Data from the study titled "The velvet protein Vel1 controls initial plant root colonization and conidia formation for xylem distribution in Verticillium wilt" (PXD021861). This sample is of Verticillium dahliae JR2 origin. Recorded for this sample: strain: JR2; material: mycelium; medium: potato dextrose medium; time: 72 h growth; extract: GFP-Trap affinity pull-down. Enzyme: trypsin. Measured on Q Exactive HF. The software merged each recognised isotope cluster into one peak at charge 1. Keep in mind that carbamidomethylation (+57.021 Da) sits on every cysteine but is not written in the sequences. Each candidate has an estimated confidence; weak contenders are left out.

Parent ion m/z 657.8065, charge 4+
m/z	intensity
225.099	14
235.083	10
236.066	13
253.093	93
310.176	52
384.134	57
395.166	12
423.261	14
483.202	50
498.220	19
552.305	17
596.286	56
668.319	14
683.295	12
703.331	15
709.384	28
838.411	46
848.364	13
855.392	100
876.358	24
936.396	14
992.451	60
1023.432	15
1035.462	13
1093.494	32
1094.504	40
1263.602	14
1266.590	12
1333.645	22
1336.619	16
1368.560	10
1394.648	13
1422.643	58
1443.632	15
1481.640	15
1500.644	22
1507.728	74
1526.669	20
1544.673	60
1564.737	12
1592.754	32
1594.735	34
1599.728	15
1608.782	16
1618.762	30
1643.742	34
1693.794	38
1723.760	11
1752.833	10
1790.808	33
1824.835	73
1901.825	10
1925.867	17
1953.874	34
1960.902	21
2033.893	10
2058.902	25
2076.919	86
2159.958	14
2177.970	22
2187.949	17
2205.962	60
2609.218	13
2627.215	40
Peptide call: unknown